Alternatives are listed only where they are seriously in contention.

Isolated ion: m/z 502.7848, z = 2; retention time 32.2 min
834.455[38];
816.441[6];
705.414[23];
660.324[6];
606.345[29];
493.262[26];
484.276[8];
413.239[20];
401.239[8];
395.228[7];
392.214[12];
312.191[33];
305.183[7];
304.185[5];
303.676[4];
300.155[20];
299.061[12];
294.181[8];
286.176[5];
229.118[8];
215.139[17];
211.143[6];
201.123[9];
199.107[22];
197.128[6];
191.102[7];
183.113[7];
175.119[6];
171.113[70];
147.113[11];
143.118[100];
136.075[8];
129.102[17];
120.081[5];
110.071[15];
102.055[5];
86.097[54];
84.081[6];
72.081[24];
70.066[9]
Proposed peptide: AVEVITSSAK
Chance of being right: 0.99
Close rivals: none in contention
Mods: none | Chemical formula: C43H77N11O16 | Precursor mass error: +0.1 ppm | Backbone bonds with an ion: 7 of 9 | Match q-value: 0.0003
Ion assignments: 72.08 imm(V); 84.08 imm(K-NH3); 86.10 imm(L/I); 102.06 imm(E); 129.10 y(1)-H2O+; 143.12 a(2)+; 147.11 y(1)+; 171.11 b(2)+; 197.13 internal-IT-H2O; 201.12 y(2)-NH3+; 215.14 internal-IT; 229.12 internal-VE; 300.16 b(3)+; 303.68 y(6)++; 305.18 y(3)+; 392.21 y(4)+; 401.24 internal-VITS; 493.26 y(5)+; 606.35 y(6)+; 705.41 y(7)+; 816.44 y(8)-H2O+; 834.46 y(8)+

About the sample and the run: The sample was digested using trypsin.